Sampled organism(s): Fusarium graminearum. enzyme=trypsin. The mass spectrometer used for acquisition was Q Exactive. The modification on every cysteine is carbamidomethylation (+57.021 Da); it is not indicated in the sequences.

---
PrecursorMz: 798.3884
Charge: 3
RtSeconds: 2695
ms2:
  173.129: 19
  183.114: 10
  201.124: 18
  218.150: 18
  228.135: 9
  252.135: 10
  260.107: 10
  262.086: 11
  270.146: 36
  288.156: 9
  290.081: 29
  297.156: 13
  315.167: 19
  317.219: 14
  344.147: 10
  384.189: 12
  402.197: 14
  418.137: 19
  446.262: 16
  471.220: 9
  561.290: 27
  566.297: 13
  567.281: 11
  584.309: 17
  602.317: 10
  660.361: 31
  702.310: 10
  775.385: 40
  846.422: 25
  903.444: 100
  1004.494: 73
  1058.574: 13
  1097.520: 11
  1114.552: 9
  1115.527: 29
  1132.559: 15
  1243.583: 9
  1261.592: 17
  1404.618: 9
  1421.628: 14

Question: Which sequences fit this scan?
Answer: ISSINSISAVCEQTGADVDEVAK
Assignment confidence: 0.99
Alternatives: none found

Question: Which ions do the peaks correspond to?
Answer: 173.129 a_2, 183.114 b_2-H2O, 201.124 b_2, 218.150 y_2, 228.135 int IN, 260.107 int VC, 262.086 int CE-CO, 270.146 b_3-H2O, 288.156 b_3, 290.081 int CE, 297.156 int SIN-H2O, 315.167 int SIN, 317.219 y_3, 344.147 int VDE, 402.197 int SSIN, 446.262 y_4, 561.290 y_5, 584.309 b_6-H2O, 602.317 b_6, 660.361 y_6, 702.310 y_13-H2O^2, 775.385 y_7, 846.422 y_8, 903.444 y_9, 1004.494 y_10, 1114.552 b_11-H2O, 1421.628 y_13